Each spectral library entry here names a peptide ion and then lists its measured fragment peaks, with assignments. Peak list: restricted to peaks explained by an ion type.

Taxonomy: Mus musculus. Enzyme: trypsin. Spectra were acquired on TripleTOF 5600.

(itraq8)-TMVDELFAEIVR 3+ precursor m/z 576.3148
102.055 <6.31> = imm(E)
158.094 <12.02> = y1-NH3
175.118 <42.58> = y1
191.117 <14.75> = FA-CO internal
201.086 <14.95> = AE internal
215.101 <7.54> = VD internal
217.082 <7.59> = DE-CO internal
219.113 <21.47> = FA internal
245.075 <18.79> = DE internal
257.162 <18.84> = y2-NH3
274.187 <7.31> = y2
348.154 <24.61> = FAE internal
370.241 <6.42> = y3-NH3
387.270 <30.03> = y3
406.256 <42.70> = b1
498.298 <6.79> = y4-H2O
509.299 <16.82> = a2
516.311 <24.17> = y4
519.284 <13.00> = b2-H2O
537.294 <67.77> = b2
587.352 <79.79> = y5
608.368 <10.44> = a3
636.365 <28.12> = b3
734.412 <100.00> = y6
751.388 <71.88> = b4
847.505 <17.85> = y7
852.437 <11.75> = a5
880.440 <55.86> = b5
976.537 <9.21> = y8
993.518 <10.95> = b6
1091.575 <11.48> = y9
Match confidence: high